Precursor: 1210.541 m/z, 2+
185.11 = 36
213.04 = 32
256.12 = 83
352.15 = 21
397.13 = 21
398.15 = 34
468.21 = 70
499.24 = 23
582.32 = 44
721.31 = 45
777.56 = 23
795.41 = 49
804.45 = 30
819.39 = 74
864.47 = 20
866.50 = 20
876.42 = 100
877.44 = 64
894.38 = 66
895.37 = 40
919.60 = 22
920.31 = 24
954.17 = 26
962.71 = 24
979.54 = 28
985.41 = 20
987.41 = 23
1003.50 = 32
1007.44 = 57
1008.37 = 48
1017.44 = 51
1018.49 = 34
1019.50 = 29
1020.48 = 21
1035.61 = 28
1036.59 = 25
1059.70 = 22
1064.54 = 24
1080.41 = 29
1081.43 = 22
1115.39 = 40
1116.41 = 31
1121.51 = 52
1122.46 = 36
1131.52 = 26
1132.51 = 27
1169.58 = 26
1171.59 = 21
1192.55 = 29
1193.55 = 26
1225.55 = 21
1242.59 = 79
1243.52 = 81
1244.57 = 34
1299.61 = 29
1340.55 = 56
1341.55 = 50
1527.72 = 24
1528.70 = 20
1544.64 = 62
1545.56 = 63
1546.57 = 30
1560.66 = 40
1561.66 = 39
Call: unknown
Neutral mass: 2419.067 Da

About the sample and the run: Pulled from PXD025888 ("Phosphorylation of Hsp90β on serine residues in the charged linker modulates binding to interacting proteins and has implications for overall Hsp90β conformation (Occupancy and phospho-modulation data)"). Sample origin: Homo sapiens. The peptides were measured on Orbitrap Fusion. Fragment masses are of low resolution, good to about 0.5 m/z.